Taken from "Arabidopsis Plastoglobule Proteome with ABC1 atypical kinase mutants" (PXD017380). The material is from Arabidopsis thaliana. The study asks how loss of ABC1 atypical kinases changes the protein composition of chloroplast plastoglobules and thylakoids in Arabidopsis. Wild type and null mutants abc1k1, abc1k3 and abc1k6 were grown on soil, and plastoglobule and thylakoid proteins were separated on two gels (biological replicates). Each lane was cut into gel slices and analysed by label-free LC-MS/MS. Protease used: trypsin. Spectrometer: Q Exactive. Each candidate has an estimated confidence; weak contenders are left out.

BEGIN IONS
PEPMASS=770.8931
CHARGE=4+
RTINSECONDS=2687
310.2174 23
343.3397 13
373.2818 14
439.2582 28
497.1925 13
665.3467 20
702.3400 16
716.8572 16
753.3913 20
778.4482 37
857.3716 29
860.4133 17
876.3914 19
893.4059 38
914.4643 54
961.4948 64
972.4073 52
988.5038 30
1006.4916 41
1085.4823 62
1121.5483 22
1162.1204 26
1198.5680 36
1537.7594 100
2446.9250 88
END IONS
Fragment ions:
y13	1537.7594
y9	1085.4823
y8	972.4073
b10	1006.4916
b9	893.4059
y10	1198.5680
y17++	988.5038
y7	857.3716
internal PIVE	439.2582
Candidate: YAAISQDSGLVPIVEPEILLDGEH(+15.99)DIDR
Estimated confidence: very weak, 35%